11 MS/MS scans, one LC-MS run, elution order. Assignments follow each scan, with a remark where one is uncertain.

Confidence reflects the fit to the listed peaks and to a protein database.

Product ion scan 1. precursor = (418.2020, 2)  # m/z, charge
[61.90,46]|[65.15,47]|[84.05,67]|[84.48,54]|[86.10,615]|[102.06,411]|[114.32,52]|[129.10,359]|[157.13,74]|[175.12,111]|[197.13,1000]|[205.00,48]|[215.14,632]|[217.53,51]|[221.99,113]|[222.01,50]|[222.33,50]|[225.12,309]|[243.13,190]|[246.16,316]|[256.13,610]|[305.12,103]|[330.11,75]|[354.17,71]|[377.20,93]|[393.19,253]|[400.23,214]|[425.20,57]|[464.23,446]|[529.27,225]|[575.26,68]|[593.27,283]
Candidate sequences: {"ELEAM(ox)AR": "95%"}
Monoisotopic mass: 834.3906 Da
Error: -1.3 ppm
Share of listed intensity explained: 60%
Organism: Psylliodes chrysocephalus
Peak assignments:
- a2, 215.14
- imm. L/I, 86.10
- y4, 464.23
- a1, 102.06
- y2, 246.16
- b2-H2O, 225.12
- y5, 593.27
- y3, 393.19
- y5-CH4SO, 529.27
- y4-CH4SO, 400.23
- b2, 243.13
- y1, 175.12
- b3-H2O, 354.17
- y5-H2O, 575.26
- imm. E-H2O, 84.05
- b4-H2O, 425.20

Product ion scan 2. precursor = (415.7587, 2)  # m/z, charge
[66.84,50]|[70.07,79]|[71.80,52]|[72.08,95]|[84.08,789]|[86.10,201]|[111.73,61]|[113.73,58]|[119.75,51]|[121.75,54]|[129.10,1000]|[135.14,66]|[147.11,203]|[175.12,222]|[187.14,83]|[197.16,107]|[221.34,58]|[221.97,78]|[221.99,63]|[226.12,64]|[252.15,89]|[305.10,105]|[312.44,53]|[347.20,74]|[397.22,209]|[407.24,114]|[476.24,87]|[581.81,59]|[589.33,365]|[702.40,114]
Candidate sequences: {"KLLEATR": "95%"}
Monoisotopic mass: 829.5022 Da
Error: +0.8 ppm
Share of listed intensity explained: 42%
Organism: Psylliodes chrysocephalus
Peak assignments:
- imm. K-NH3, 84.08
- y5, 589.33
- y1, 175.12
- imm. L/I, 86.10
- y6, 702.40
- prec-NH3++, 407.24
- y4, 476.24
- y3, 347.20

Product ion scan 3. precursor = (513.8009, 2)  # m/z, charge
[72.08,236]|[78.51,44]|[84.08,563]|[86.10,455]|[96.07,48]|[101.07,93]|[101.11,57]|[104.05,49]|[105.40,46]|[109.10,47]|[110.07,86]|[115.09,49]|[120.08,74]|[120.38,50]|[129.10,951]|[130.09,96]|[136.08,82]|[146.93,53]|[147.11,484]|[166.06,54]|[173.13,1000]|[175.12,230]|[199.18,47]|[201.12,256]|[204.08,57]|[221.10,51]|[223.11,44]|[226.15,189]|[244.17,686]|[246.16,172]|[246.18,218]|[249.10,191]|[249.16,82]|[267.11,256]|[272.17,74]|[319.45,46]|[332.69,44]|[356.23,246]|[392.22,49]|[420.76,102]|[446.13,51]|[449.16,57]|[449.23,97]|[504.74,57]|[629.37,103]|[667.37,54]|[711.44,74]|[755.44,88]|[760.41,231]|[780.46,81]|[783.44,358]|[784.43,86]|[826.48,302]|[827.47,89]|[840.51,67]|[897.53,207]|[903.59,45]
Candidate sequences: {"SLDTRPLPK": "35%"}
Peak assignments:
- a2, 173.13
- y1-H2O, 129.10
- y2, 244.17
- imm. K-NH3, 84.08
- y1, 147.11
- imm. L/I, 86.10
- b7, 783.44
- y7, 826.48
- b2, 201.12
- y6++, 356.23
- y2-H2O, 226.15
- y1-NH3, 130.09
- a7, 755.44
- y6, 711.44
- imm. K, 101.11
- b7++, 392.22

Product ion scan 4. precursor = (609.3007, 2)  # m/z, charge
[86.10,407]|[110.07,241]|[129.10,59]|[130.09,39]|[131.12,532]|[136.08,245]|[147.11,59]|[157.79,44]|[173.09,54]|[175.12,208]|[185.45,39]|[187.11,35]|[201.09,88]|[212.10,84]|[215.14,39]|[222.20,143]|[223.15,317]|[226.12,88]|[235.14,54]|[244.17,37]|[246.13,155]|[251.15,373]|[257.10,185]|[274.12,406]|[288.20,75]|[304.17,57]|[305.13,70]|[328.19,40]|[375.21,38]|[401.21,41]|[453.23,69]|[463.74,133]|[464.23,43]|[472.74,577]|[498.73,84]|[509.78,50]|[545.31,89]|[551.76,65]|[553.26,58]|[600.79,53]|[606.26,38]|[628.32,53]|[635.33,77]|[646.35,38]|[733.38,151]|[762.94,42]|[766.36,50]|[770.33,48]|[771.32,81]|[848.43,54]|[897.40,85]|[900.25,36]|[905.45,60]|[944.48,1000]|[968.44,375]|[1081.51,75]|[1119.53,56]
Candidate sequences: {"LC(cam)PNSTGAEIR": "90%"}
Monoisotopic mass: 1216.5870 Da
Error: -0.1 ppm
Share of listed intensity explained: 45%
Organism: Psylliodes chrysocephalus
Peak assignments:
- y9, 944.48
- y9++, 472.74
- imm. L/I, 86.10
- b2, 274.12
- y1, 175.12
- a2, 246.13
- y7, 733.38
- y9-H2O++, 463.74
- y5, 545.31
- internal-AE, 201.09
- internal-PN, 212.10
- y2, 288.20
- internal-AE-CO, 173.09
- y9-NH3++, 464.23
- y6, 646.35

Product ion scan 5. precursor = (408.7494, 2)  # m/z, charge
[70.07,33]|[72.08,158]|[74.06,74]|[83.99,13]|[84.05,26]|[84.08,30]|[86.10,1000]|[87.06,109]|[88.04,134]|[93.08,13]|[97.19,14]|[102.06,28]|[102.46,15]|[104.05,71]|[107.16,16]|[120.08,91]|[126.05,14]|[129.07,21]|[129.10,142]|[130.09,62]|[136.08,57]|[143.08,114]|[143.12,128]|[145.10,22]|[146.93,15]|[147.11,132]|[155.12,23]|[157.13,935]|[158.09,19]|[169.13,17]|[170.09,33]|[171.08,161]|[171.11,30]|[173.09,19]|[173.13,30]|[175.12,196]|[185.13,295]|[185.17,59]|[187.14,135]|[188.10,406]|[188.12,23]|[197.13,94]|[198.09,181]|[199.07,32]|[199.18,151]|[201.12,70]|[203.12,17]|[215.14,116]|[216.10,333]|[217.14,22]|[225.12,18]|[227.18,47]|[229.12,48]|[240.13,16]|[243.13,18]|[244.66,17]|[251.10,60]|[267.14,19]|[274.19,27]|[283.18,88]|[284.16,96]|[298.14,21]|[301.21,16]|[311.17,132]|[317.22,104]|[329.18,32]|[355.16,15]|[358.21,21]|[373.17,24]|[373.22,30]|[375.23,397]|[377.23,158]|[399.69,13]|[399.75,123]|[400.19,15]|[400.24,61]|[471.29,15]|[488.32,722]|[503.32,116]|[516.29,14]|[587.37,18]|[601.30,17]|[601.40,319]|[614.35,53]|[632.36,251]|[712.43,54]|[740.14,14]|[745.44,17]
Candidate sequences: {"NTIITVR": "75%"}
Peak assignments:
- imm. L/I, 86.10
- y4, 488.32
- a2, 188.10
- y3, 375.23
- b2, 216.10
- y5, 601.40
- y1, 175.12
- b2-H2O, 198.09
- imm. V, 72.08
- internal-II-CO, 199.18
- internal-TI-CO, 187.14
- b3-H2O, 311.17
- prec-H2O++, 399.75
- internal-TI, 215.14
- a1, 87.06
- internal-TI-H2O, 197.13
- imm. T, 74.06
- internal-TV, 201.12
- internal-II, 227.18
- b3, 329.18
- b2-NH3, 199.07
- internal-TV-CO, 173.13
- y2, 274.19
- y3-NH3, 358.21
- y1-NH3, 158.09
- y4++, 244.66
- y5++, 301.21
- y4-NH3, 471.29

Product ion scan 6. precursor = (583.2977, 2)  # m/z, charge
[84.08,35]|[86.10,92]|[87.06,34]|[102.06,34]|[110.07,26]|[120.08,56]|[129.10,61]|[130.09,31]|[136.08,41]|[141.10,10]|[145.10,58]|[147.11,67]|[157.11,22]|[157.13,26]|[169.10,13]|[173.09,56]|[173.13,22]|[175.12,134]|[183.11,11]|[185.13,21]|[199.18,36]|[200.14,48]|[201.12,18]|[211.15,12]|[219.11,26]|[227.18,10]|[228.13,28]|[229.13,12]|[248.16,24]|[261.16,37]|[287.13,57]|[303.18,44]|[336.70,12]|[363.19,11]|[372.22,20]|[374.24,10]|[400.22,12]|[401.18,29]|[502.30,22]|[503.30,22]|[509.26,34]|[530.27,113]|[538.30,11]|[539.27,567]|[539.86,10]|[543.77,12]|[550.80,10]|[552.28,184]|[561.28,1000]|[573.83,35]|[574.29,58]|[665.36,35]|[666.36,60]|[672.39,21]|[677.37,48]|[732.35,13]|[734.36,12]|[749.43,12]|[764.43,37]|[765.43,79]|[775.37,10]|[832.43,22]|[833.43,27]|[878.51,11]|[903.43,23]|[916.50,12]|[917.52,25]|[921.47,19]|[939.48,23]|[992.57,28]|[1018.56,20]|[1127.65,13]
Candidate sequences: unknown

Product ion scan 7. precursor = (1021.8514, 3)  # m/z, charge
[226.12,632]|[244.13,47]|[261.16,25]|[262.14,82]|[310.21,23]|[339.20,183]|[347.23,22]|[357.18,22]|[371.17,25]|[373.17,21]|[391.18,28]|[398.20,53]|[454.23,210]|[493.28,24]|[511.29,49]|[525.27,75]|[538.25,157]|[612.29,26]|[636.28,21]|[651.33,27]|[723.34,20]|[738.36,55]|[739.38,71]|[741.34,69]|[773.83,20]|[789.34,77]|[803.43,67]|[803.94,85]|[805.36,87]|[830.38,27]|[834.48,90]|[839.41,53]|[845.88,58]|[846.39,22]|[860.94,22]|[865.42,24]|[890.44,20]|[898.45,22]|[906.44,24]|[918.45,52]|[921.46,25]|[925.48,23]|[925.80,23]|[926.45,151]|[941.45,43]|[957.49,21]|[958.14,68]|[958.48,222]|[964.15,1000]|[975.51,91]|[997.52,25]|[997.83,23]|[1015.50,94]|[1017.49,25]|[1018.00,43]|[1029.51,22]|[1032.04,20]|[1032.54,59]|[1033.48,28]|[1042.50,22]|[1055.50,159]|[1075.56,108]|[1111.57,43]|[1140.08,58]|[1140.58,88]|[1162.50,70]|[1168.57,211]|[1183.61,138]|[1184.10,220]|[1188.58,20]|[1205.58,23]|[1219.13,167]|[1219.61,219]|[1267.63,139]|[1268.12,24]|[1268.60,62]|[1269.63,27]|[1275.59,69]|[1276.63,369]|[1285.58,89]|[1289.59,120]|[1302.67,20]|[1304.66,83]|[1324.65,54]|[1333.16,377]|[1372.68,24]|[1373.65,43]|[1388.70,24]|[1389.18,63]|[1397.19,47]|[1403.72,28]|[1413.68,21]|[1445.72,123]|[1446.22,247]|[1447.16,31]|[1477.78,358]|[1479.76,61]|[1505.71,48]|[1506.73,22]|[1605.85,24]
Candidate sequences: no confident match

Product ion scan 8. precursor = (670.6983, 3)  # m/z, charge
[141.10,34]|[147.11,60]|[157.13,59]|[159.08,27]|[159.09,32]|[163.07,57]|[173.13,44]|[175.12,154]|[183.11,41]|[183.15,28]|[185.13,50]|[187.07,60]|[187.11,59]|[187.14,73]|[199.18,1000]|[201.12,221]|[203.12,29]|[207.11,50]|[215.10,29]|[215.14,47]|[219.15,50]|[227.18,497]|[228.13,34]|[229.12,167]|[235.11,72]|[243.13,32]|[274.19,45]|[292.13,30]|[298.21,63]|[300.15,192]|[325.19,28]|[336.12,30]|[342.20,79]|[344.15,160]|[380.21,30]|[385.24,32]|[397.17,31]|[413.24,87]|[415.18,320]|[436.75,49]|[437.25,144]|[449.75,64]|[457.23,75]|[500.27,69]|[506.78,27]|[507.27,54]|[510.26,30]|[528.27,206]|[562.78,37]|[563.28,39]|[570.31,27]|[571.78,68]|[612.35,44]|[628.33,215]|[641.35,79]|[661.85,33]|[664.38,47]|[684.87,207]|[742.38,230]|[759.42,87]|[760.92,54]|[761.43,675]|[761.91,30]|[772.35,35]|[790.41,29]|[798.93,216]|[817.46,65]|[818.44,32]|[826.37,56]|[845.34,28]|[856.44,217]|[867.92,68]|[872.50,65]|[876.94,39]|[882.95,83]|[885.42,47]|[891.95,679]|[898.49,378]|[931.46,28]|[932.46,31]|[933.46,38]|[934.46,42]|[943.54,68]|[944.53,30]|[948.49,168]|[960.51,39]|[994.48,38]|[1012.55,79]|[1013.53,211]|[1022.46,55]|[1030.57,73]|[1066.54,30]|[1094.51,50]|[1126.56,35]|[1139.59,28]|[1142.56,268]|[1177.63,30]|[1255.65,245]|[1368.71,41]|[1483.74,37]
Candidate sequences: no confident match

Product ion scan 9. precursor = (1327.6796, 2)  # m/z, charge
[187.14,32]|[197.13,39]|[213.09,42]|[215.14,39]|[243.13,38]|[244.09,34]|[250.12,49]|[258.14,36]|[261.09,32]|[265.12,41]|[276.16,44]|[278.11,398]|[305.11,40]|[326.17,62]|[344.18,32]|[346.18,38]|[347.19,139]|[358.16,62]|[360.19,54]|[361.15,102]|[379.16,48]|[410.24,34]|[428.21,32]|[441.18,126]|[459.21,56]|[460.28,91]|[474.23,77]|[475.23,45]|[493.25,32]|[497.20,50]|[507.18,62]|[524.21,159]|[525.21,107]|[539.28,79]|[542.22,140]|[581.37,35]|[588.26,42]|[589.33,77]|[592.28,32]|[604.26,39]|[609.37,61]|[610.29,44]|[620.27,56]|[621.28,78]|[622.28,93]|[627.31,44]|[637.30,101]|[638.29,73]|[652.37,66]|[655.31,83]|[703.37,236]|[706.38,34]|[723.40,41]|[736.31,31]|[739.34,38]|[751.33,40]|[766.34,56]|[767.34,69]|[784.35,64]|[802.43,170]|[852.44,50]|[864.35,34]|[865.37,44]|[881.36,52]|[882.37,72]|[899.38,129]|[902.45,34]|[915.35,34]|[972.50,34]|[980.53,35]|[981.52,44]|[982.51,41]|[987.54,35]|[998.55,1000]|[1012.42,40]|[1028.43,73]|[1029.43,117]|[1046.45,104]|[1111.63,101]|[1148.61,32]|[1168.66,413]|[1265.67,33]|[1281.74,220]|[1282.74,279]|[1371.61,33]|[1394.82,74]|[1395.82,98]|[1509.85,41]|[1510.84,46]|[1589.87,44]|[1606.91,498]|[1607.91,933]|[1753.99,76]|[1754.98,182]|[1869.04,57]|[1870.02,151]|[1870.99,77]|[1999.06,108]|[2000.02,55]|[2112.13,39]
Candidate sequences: not identified

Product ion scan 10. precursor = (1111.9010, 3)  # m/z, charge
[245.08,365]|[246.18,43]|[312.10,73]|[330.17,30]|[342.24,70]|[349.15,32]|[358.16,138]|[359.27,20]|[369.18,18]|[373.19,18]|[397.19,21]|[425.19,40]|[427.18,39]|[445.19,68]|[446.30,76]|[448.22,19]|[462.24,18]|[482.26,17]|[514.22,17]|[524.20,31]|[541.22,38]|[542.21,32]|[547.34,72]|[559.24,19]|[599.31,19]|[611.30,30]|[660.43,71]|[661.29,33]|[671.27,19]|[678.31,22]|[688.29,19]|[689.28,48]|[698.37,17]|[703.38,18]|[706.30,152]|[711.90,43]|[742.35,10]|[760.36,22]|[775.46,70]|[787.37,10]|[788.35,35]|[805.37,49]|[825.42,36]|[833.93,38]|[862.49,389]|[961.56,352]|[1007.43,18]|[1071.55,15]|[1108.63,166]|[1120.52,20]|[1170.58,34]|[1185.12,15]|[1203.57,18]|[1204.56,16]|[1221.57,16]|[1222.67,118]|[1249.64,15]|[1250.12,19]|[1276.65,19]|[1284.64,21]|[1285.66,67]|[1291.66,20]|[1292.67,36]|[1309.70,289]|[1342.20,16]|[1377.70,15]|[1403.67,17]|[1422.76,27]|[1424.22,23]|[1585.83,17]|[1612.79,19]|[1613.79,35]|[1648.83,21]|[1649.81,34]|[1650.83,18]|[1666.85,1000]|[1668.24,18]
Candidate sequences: no reliable match

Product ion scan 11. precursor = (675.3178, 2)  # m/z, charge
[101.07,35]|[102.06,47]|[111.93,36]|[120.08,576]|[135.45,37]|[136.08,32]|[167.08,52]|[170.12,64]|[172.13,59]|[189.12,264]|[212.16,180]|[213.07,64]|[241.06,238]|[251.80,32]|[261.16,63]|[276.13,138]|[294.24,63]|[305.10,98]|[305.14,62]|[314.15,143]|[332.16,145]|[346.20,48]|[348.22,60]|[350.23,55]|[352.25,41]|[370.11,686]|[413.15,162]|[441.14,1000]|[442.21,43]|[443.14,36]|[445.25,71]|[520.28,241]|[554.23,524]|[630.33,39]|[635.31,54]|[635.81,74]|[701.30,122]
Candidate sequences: no confident match

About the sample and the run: Sample species: Psylliodes chrysocephalus. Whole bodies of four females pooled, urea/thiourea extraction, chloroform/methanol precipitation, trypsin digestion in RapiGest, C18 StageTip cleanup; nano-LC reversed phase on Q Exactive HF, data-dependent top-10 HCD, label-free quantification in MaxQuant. Experimental condition: material: whole body, adult females (pool of 4). Enzyme: trypsin. The peptide ions were fragmented by HCD.